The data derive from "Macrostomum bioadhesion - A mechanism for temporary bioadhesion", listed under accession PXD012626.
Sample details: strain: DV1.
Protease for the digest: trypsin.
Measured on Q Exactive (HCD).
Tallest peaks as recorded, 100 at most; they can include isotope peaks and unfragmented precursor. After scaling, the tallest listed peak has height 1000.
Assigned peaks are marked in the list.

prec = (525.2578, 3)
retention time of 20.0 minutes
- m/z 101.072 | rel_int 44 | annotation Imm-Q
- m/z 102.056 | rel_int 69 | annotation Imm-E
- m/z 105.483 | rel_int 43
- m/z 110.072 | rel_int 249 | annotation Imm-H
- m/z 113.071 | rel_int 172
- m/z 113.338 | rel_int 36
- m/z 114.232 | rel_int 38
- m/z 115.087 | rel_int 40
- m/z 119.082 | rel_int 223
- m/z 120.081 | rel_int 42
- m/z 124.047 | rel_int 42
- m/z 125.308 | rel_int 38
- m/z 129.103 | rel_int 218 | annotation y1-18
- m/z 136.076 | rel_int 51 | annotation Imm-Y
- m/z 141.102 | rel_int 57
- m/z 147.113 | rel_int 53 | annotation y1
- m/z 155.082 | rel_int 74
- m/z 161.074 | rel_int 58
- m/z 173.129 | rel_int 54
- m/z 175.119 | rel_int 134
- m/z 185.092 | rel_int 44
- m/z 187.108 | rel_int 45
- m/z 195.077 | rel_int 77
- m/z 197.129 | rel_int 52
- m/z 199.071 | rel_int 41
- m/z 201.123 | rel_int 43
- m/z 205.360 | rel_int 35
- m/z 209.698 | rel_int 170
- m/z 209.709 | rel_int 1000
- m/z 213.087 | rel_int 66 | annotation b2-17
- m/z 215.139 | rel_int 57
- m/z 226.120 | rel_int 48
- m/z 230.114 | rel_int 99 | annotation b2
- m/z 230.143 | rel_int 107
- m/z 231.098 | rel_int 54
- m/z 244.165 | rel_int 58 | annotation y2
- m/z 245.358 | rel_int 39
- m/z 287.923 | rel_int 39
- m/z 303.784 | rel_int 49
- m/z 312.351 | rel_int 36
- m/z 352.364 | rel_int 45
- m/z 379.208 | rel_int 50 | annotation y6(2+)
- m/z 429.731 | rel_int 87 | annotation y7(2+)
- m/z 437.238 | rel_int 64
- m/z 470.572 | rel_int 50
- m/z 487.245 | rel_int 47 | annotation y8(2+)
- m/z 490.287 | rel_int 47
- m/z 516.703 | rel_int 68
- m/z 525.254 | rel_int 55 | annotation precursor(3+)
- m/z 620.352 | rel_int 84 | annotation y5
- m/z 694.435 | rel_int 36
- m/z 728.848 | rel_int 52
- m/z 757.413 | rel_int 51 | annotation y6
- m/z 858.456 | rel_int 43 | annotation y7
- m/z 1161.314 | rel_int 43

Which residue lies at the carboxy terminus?
Lysine, i.e. K.

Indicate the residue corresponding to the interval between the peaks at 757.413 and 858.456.
The interval measures 101.043 and matches threonine (T), residue mass 101.048.

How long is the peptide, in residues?
Peptide length = 13 residues.

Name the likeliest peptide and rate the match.
  TQEELDTHGRYPK | confident, 99%

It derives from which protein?
Rhodanese domain-containing protein (BOX15_Mlig024498g1, A0A267FDH2), residues 26 to 38 (shared; other genes: 1).

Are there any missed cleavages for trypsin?
Number missed: 1, directly after R10.